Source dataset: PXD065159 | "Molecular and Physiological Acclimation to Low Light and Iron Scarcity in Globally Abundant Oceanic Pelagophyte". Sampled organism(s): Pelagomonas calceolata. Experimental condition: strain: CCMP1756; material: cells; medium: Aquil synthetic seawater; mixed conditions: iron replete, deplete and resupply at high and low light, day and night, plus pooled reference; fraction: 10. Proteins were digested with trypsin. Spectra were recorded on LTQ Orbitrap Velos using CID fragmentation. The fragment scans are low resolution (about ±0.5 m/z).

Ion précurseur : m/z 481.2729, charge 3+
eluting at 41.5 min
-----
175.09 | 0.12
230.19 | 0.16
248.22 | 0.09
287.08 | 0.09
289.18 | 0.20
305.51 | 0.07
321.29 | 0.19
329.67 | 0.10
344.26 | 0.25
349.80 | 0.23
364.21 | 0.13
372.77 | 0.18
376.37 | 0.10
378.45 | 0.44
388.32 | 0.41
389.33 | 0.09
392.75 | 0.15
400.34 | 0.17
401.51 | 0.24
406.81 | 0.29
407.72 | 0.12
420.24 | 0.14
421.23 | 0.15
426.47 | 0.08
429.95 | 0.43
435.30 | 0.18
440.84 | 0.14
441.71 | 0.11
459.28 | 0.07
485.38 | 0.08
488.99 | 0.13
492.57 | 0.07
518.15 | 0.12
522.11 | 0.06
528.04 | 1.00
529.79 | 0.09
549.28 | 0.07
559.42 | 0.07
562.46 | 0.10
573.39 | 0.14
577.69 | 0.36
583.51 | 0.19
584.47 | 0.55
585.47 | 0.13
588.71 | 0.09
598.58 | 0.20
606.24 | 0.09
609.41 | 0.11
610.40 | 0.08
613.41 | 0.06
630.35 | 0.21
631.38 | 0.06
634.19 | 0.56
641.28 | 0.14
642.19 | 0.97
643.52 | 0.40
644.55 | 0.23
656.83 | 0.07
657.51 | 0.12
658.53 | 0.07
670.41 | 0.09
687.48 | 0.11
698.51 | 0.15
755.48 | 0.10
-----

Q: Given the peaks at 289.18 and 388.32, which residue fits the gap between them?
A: The separation is 99.14, consistent with valine (V) at residue mass 99.07.

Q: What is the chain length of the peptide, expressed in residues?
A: The peptide has 14 residues.

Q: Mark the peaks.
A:
175.09 y1
289.18 y2
388.32 y3
459.28 y4
573.39 y5
630.35 y6
687.48 y7
344.26 y7++
372.77 y8++
401.51 y9++
429.95 y10++
485.38 b3
584.47 b4
698.51 b6
755.48 b7
378.45 b7++
406.81 b8++
435.30 b9++
492.57 b10++
528.04 b11++
577.69 b12++
634.19 b13++
400.34 a2
389.33 y3 isotope
585.47 b4 isotope
631.38 y6 isotope

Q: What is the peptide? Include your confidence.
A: (+229.16)-VVGVGGGGGNAVNR (prob. 0.99)